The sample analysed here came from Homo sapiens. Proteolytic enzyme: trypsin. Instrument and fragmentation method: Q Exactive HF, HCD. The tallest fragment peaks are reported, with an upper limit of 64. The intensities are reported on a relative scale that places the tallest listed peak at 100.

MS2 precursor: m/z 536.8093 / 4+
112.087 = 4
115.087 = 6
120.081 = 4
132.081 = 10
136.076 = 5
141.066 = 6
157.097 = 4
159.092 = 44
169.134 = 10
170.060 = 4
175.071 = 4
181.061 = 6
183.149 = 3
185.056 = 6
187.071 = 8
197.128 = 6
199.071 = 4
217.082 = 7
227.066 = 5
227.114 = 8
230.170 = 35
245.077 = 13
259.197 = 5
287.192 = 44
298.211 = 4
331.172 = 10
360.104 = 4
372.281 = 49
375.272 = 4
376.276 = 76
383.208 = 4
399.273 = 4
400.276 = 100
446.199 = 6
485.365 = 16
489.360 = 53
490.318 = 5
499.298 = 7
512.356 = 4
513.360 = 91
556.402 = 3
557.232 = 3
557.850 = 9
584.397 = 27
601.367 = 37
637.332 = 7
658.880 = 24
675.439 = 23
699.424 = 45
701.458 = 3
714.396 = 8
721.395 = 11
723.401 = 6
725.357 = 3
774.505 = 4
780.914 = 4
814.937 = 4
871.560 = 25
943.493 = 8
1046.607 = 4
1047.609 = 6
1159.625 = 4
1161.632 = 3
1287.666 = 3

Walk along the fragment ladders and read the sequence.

The 4+ precursor ion, m/z 536.8093, has neutral mass 2143.208 Da.

The y ions, taken from the C-terminus, build up from water plus a proton (19.018):
y1 376.276: +357.258 = K(+229.16)
y2 489.360: +113.084 = L/I
y3 675.439: +186.079 = W
y4 774.505: +99.066 = V
y5 871.560: +97.055 = P
From the last y ion up to MH+: 1272.66 = an unassigned stretch

With a proton (1.007) as the starting point, the b ladder from the N-terminus reads:
b1 287.192: +286.185 = G with the terminal +229.16
b2 400.276: +113.084 = L/I
b3 513.360: +113.084 = L/I
b4 584.397: +71.037 = A
b5 699.424: +115.027 = D
b7 943.493: +244.069 = maybe D + E, or M(+15.99) + P; order not shown

Joining the ladders at b 943.493 and y 871.560: 330.17 = an unassigned stretch

These singly charged ions give only part of the sequence: [TMT6plex]-GLLAD<gap 244.069><gap 330.17>PVWLK[TMT6plex]. L stands for leucine or isoleucine, which have the same mass.

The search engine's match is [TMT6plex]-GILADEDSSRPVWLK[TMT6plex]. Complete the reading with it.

Gap 244.069 -> ED (244.070)
Gap 330.17 -> SSR (330.165)
Peptide mass: 2143.204 Da (calculated).

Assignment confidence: high
Assigned peaks: 112.087: immonium R-NH3 | 159.092: immonium W | 169.134: int PV-CO | 175.071: int SS | 187.071: int AD | 197.128: int PV | 217.082: int DE-CO | 227.066: int DE-H2O | 230.170: whole tag | 245.077: int DE | 259.197: a1+ | 287.192: b1+ | 298.211: int ILA | 331.172: int SSR | 360.104: int DED | 372.281: a2+ | 376.276: y1+ | 383.208: int PVW | 400.276: b2+ | 446.199: int DSSR | 485.365: a3+ | 489.360: y2+ | 513.360: b3+ | 556.402: a4+ | 557.850: y7++ | 584.397: b4+ | 601.367: y8++ | 637.332: b10++ | 658.880: y9++ | 675.439: y3+ | 699.424: b5+ | 714.396: y10-H2O++ | 723.401: y10++ | 774.505: y4+ | 780.914: y11++ | 871.560: y5+ | 943.493: b7+